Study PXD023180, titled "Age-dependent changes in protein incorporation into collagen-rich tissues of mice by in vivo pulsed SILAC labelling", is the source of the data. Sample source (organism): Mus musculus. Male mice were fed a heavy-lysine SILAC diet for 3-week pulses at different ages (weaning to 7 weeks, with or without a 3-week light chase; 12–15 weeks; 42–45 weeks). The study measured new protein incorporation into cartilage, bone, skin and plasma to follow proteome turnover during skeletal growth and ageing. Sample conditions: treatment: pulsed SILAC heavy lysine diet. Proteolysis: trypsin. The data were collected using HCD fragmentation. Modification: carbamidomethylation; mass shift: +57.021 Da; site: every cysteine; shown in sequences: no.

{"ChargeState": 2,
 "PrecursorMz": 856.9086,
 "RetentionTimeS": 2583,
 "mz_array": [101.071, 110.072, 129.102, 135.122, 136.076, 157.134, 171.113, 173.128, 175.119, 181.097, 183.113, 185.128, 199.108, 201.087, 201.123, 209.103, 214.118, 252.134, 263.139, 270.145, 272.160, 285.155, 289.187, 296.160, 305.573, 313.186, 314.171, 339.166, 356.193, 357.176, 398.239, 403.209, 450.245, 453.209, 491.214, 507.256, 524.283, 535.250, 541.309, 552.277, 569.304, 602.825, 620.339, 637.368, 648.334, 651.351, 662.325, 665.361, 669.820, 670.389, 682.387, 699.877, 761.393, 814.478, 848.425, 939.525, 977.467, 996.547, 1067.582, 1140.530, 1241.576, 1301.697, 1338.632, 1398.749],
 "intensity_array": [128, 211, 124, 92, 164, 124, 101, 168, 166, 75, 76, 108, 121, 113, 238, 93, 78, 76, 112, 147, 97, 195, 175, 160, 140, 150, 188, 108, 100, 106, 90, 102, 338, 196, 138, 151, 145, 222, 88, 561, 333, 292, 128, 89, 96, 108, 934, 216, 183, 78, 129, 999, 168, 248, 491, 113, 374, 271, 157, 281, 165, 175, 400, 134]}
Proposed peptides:
1) ISSSPTYESVPDFQR, confident
PTMs: none
Molecular formula: C75H113N19O27
Calculated mass: 1711.8053 Da
Mass error: -1.6 ppm
Explained intensity: 37%
Bonds covered: 10 of 14
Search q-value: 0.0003
Protein: AMP deaminase 1 (Ampd1, Q3V1D3)
Position in protein: 101-115
Protein's organism: Mus musculus
Observed mass: 1711.803 Da
Residues whose order the peaks leave open: I1-S2, P11-D12, F13-Q14
Peak identities: {"175.119": "y1", "450.245": "y3", "662.325": "y5", "761.393": "y6", "848.425": "y7", "977.467": "y8", "1140.530": "y9", "1241.576": "y10", "1338.632": "y11", "669.820": "y11++", "201.123": "b2", "183.113": "b2-H2O", "270.145": "b3-H2O", "357.176": "b4-H2O", "173.128": "a2", "491.214": "int(PTYE)", "101.071": "Q immonium", "136.076": "Y immonium"}